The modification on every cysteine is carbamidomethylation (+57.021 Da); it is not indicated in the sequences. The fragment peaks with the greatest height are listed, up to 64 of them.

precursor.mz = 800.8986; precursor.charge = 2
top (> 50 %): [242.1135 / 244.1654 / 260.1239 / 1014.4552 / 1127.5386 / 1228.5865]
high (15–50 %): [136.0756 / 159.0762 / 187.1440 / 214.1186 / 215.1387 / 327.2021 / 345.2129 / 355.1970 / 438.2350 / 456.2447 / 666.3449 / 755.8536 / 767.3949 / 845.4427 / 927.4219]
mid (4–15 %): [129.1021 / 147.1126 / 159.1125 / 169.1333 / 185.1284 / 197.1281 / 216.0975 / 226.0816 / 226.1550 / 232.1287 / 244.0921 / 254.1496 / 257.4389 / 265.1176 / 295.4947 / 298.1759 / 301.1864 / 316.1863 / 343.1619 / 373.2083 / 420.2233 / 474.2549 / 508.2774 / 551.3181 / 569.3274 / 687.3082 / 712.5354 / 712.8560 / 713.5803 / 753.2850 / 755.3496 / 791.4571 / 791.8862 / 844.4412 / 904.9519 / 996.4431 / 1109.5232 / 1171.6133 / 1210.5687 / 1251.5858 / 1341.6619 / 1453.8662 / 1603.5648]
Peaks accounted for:
y1 147.1126
y2 244.1654
y3 345.2129
y4 508.2774
y6 666.3449
y7 767.3949
y8 927.4219
y9 1014.4552
y10 1127.5386
y11 1228.5865
y12 1341.6619
b2 159.0762
b3 260.1239
b4 373.2083
b5 474.2549
y1-H2O 129.1021
y2-H2O 226.1550
y3-H2O 327.2021
y9-H2O 996.4431
y10-H2O 1109.5232
y11-H2O 1210.5687
y13-H2O++ 712.8560
b3-H2O 242.1135
b4-H2O 355.1970
b5-H2O 456.2447
b6-H2O 569.3274
a3 232.1287
precursor-H2O++ 791.8862
internal TL-CO 187.1440
internal TL-H2O 197.1281
internal TL 215.1387
internal TY 265.1176
internal TLT-H2O 298.1759
internal TLT 316.1863
immonium Y 136.0756
Candidates:
* TGTLTLSCTGTYTPK (0.99)
Modified residues: only the fixed ones; Chemical formula: C68H113N17O25S; Calculated mass: 1599.7814 Da; Error: +0.8 ppm; Matched intensity: 76%; Backbone bonds with an ion: 12 of 14; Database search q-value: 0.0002; Source protein: SO1590-like domain (A0A0F7STN3); Location: 89-103; Protein's organism: Phaffia rhodozyma; Precursor neutral mass: 1599.783 Da

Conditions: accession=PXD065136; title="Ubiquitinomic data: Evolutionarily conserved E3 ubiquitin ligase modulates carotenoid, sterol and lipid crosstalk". Species sampled: Phaffia rhodozyma. Sample conditions: strain: CBS 6938; genotype: wild type; material: cells; time: 12 h culture; extract: K-ε-GG ubiquitin remnant peptide enrichment. Proteolysis was carried out with trypsin. Spectra were recorded on Q Exactive HF-X using HCD fragmentation.